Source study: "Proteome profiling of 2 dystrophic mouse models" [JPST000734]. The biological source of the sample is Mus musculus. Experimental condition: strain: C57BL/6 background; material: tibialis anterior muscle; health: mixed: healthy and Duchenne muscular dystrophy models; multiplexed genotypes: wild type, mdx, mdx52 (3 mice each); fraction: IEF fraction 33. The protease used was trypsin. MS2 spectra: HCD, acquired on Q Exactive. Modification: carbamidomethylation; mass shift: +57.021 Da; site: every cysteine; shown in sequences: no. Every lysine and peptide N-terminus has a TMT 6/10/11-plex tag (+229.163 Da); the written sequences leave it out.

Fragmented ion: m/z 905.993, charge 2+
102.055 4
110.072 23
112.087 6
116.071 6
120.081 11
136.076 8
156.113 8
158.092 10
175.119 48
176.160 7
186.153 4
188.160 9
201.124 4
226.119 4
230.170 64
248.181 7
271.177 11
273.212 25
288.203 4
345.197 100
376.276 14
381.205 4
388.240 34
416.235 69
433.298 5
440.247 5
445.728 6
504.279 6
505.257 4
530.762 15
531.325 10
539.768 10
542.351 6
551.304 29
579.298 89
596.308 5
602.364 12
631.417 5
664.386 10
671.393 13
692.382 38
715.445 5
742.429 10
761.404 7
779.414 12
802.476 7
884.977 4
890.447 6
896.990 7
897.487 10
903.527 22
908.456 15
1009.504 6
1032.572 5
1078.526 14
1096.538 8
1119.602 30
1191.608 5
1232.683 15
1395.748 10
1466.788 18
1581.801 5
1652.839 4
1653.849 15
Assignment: DAYISETSIAGSVLR
Conf.: 0.99
Modified residues: only the fixed ones; Formula: C76[13C]4H132N19[15N]O27; Theoretical neutral mass: 1809.9675 Da; Explained intensity: 76%; Bond coverage: 12 of 14; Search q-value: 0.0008; Protein match: Coagulation factor XIII B chain (F13b, Q07968); Residues: 620-634; Species: Mus musculus; Stretches of unproven order: G11-V13
Identified fragments:
- 102.055: imm E
- 112.087: imm R-NH3
- 136.076: imm Y
- 158.092: y(1)-NH3
- 175.119: y(1)
- 201.124: IS internal
- 230.170: intact tag
- 271.177: y(2)-NH3
- 288.203: y(2)
- 345.197: b(1)
- 388.240: a(2)
- 416.235: b(2)
- 531.325: y(5)
- 551.304: a(3)
- 579.298: b(3)
- 602.364: y(6)
- 664.386: a(4)
- 692.382: b(4)
- 715.445: y(7)
- 761.404: b(5)-H2O
- 779.414: b(5)
- 802.476: y(8)
- 890.447: b(6)-H2O
- 896.990: parent-H2O^2+
- 897.487: parent-H2O^2+ isotope
- 903.527: y(9)
- 908.456: b(6)
- 1009.504: b(7)
- 1032.572: y(10)
- 1078.526: b(8)-H2O
- 1096.538: b(8)
- 1119.602: y(11)
- 1191.608: b(9)-H2O
- 1232.683: y(12)
- 1395.748: y(13)
- 1466.788: y(14)